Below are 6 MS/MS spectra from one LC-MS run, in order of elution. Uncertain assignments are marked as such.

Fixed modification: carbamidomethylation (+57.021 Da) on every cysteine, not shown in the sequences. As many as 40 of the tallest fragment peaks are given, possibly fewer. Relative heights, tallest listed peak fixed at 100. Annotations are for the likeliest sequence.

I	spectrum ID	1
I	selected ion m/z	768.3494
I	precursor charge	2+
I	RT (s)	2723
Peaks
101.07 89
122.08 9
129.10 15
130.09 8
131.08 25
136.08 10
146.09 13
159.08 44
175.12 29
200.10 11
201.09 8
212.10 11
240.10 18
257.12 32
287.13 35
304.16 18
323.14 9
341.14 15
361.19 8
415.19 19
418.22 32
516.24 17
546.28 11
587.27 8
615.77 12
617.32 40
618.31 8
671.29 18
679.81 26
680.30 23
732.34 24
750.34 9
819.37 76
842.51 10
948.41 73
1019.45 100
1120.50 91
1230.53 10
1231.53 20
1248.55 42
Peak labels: 175.12: y1 +R | 361.19: y2 +W | 418.22: y3 +G | 546.28: y4 +Q | 617.32: y5 +A | 732.34: y6 +D | 819.37: y7 +S | 948.41: y8 +E | 1019.45: y9 +A | 1120.50: y10 +T | 1248.55: y11 +Q | 159.08: b2 +SA | 287.13: b3 +Q | 415.19: b4 +Q | 516.24: b5 +T | 1231.53: y11-17 | 615.77: y11-18(2+) | 679.81: y12-18(2+) | 680.30: y12-17(2+) | 131.08: a2 | 200.10: int. AQ | 201.09: int. AE | 257.12: int. QQ | 101.07: immonium Q
Ranking: {"SAQQTAESDAQGWR picked at isotope +1": 0.99}

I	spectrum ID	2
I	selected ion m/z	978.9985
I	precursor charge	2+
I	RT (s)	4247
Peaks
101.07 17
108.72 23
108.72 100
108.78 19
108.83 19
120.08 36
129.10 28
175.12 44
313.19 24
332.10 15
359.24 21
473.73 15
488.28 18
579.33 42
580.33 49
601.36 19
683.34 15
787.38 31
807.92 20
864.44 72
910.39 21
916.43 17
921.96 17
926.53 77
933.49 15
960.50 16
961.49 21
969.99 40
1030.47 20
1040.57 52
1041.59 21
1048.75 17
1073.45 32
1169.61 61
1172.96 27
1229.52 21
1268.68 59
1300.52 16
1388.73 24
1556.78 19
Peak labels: 175.12: y1 +R | 359.24: y3 +AI | 488.28: y4 +E | 601.36: y5 +L | 926.53: y8 +PEV | 1040.57: y9 +N | 1169.61: y10 +E | 1268.68: y11 +V | 864.44: y15(2+) | 921.96: y16(2+) +D | 787.38: b7 | 916.43: b8 +E | 1030.47: b9 +N | 969.99: prec-17(2+) | 332.10: int. NGC
Ranking: {"LDNGCKVENPEVLEAIR picked at isotope +1": 0.99}

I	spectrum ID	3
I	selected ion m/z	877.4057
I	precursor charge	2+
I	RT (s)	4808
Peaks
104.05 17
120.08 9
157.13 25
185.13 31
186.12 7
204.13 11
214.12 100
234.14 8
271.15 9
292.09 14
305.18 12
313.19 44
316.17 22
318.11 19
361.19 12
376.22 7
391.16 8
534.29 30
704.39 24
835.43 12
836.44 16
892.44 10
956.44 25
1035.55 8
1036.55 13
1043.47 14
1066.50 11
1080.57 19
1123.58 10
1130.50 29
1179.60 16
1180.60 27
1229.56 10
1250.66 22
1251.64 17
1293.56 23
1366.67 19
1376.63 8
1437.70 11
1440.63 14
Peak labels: 234.14: y2 +SK | 956.44: y8 | 1043.47: y9 +S | 1130.50: y10 +S | 1293.56: y11 +Y | 1440.63: y12 +F | 214.12: b2 +VN | 313.19: b3 +V | 892.44: y8-64 | 1066.50: y10-64 | 1229.56: y11-64 | 1376.63: y12-64 | 186.12: a2 | 361.19: int. NVF | 104.05: immonium M | 120.08: immonium F
Ranking: {"VNVFYSSPSM(+15.99)YLDSK picked at isotope +1": 0.90}

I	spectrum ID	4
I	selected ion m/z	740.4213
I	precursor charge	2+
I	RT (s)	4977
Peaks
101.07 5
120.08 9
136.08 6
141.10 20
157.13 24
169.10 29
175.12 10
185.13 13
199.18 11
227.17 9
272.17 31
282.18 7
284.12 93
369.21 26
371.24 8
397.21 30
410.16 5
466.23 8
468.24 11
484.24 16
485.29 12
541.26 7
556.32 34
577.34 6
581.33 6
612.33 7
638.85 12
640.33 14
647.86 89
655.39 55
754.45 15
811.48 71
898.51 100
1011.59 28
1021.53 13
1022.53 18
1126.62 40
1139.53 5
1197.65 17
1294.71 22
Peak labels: 175.12: y1 +R | 272.17: y2 +P | 371.24: y3 +V | 485.29: y4 +N | 556.32: y5 +A | 655.39: y6 +V | 754.45: y7 +V | 811.48: y8 +G | 898.51: y9 +S | 1011.59: y10 +L | 1126.62: y11 +D | 1197.65: y12 +A | 1294.71: y13 +P | 647.86: y13(2+) | 185.13: b2 +AL | 282.18: b3 +P | 468.24: b5 +AD | 581.33: b6 +L | 638.85: y13-18(2+) | 157.13: a2 | 141.10: int. PA-28 | 169.10: int. PA | 284.12: int. PAD | 397.21: int. LPAD | 484.24: int. PADLS | 541.26: int. PADLSG
Ranking: {"ALPADLSGVVANVPR picked at isotope +1": 0.99}

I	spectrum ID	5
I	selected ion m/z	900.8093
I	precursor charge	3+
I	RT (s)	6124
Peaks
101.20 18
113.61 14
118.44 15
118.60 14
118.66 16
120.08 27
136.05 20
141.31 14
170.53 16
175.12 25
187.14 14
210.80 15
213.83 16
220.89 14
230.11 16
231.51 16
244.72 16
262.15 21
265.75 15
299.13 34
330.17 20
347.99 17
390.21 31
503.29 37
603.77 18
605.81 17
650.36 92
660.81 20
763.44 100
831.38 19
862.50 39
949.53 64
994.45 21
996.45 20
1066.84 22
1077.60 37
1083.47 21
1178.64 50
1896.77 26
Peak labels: 175.12: y1 +R | 390.21: y3 +NT | 503.29: y4 +I | 650.36: y5 +F | 763.44: y6 +I | 862.50: y7 +V | 949.53: y8 +S | 1077.60: y9 +Q | 1178.64: y10 +T | 330.17: b3 +LDT | 831.38: b7 | 994.45: b8 +Y | 230.11: int. TQ | 120.08: immonium F
Ranking: {"LDTLCDLYETLAITQSVIFINTR picked at isotope +1": 0.99}

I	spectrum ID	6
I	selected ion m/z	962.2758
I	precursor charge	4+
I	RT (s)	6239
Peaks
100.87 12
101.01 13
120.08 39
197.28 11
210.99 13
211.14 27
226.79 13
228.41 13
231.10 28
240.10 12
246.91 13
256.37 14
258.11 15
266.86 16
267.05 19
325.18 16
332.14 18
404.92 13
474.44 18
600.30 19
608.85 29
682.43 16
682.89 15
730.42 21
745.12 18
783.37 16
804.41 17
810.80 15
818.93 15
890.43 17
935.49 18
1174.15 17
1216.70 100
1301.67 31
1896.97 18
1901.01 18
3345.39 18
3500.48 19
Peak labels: 730.42: y6 | 1216.70: y10 | 608.85: y10(2+) | 231.10: b2 +TE | 332.14: b3 +T | 325.18: int. PVQ | 120.08: immonium F
Ranking: {"TETPAFSGVLQFEQEPVQILDALLPLYLNSQLLR picked at isotope +3": 0.60}

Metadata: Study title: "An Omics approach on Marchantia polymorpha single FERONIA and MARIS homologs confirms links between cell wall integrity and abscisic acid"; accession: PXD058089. Sample species: Marchantia polymorpha. Experimental condition: run type: fraction series; material: thallus with rhizoids; pooled conditions: Tak-1, Tak-2, Mpfer-1, Mpmri-1; extract: strong cation exchange fractionation; fraction: SCX fraction 6. Enzyme used for proteolysis: trypsin. Setup: Q Exactive Plus, HCD.